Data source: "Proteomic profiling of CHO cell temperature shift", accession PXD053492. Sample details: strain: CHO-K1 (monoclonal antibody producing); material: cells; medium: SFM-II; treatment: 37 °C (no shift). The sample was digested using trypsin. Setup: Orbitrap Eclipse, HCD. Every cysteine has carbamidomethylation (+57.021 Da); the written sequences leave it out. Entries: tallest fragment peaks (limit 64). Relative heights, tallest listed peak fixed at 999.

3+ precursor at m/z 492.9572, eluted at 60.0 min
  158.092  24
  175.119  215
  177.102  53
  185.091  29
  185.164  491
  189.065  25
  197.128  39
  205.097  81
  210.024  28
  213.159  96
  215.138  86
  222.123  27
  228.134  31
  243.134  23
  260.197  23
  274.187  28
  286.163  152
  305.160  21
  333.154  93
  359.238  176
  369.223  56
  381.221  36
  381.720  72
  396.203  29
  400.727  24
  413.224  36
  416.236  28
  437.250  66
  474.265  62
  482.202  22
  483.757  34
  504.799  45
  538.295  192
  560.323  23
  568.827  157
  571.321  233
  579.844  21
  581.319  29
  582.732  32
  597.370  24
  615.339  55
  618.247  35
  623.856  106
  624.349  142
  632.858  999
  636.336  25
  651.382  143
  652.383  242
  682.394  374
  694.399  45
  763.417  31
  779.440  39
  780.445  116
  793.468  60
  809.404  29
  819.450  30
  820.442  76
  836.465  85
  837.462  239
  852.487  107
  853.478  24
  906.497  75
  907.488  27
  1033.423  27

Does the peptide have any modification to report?
No, none.

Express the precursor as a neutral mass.
The expression (m/z − 1.00728) × 3 evaluates to 1475.850 Da.

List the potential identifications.
LVQQRPALPDLAR, probability 99%

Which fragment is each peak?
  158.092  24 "y1-NH3"
  175.119  215 "y1"
  177.102  53 "?"
  185.091  29 "?"
  185.164  491 "a2"
  189.065  25 "?"
  197.128  39 "?"
  205.097  81 "?"
  210.024  28 "?"
  213.159  96 "b2"
  215.138  86 "?"
  222.123  27 "?"
  228.134  31 "int VQ"
  243.134  23 "?"
  260.197  23 "?"
  274.187  28 "?"
  286.163  152 "y5++"
  305.160  21 "?"
  333.154  93 "?"
  359.238  176 "y3"
  369.223  56 "y7-H2O++"
  381.221  36 "?"
  381.720  72 "?"
  396.203  29 "?"
  400.727  24 "?"
  413.224  36 "int QQR"
  416.236  28 "?"
  437.250  66 "?"
  474.265  62 "y4"
  482.202  22 "?"
  483.757  34 "?"
  504.799  45 "y9++"
  538.295  192 "?"
  560.323  23 "y10-NH3++"
  568.827  157 "y10++"
  571.321  233 "y5"
  579.844  21 "?"
  581.319  29 "?"
  582.732  32 "?"
  597.370  24 "?"
  615.339  55 "?"
  618.247  35 "?"
  623.856  106 "y11-H2O++"
  624.349  142 "y11-NH3++"
  632.858  999 "y11++"
  636.336  25 "?"
  651.382  143 "?"
  652.383  242 "?"
  682.394  374 "y12++"
  694.399  45 "?"
  763.417  31 "?"
  779.440  39 "?"
  780.445  116 "?"
  793.468  60 "b7"
  809.404  29 "?"
  819.450  30 "?"
  820.442  76 "?"
  836.465  85 "?"
  837.462  239 "?"
  852.487  107 "y8"
  853.478  24 "?"
  906.497  75 "?"
  907.488  27 "?"
  1033.423  27 "?"
Apparently also in the isolation window: FGQLTYVR [z=2] - 205.097 = b2 | 274.187 = y2 | 333.154 = b3 | 437.250 = y3 | 538.295 = y4 | 651.382 = y5 | 779.440 = y6 | 836.465 = y7